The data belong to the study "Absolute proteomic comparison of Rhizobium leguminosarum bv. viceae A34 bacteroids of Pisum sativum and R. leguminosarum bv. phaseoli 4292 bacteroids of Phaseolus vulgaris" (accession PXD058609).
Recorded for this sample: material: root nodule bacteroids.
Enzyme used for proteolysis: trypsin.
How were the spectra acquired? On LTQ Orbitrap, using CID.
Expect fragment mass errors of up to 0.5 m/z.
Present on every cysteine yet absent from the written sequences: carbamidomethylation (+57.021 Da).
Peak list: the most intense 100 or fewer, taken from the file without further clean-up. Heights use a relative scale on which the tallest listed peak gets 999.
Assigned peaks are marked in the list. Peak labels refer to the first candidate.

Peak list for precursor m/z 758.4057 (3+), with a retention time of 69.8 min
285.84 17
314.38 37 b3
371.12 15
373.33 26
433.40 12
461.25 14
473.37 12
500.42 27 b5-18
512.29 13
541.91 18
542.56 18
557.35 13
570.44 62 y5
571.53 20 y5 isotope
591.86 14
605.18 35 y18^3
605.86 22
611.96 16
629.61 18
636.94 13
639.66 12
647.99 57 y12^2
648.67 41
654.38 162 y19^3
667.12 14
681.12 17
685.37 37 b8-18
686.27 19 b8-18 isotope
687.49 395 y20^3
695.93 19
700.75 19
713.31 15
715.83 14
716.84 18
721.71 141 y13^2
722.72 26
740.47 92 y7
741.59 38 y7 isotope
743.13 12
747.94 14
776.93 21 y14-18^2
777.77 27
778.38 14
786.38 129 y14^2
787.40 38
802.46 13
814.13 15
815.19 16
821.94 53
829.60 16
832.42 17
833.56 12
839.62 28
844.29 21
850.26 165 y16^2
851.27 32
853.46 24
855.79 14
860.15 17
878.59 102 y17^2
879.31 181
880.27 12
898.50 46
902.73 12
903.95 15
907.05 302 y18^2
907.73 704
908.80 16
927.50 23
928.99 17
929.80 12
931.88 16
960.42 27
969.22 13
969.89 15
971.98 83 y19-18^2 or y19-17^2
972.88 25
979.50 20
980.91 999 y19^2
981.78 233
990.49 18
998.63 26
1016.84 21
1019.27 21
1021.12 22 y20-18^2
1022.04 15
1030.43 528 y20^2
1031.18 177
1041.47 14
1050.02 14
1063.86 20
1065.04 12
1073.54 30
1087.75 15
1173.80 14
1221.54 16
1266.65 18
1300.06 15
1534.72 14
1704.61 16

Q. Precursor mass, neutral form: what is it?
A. Neutral mass: 2272.195 Da; formula: (m/z − 1.00728) × 3.

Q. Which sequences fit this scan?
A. TLVFGGGAEFPDRADGLPGLKR (near certain)

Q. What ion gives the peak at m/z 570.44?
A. The ion y5 accounts for m/z 570.44: the last 5 residues (PGLKR), charge 1+.